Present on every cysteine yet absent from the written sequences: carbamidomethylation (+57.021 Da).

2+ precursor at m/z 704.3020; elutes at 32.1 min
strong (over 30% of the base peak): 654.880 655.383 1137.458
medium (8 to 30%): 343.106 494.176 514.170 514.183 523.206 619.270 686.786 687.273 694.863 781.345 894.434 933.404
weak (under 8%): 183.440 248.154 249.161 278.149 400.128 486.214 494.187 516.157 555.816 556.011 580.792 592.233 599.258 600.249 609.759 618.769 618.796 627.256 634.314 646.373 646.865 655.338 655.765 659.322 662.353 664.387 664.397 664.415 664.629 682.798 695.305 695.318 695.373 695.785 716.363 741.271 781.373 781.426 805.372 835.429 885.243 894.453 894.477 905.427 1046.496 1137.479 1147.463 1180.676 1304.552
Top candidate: NGVY(ph)ISEENFR
Estimated probability: 0.90
Monoisotopic mass: 1406.5868 Da
Error: +1.9 ppm
Share of listed intensity explained: 18%
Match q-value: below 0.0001
Protein: Kinesin-like protein KIF11 (KIF11, P52732)
Organism: Homo sapiens
Measured neutral mass: 1406.589 Da
Fragment annotation: 781.345 = y6 | 894.434 = y7 | 1137.458 = y8 | 618.769 = y9²⁺ | 514.170 = b4 | 627.256 = b5 | 609.759 = y9-H2O²⁺ | 599.258 = a5 | 695.305 = precursor-H2O²⁺ | 695.785 = precursor-NH3²⁺

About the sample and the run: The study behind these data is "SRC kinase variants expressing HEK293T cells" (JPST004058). The sample under study is from Homo sapiens. The peptides result from digestion with trypsin.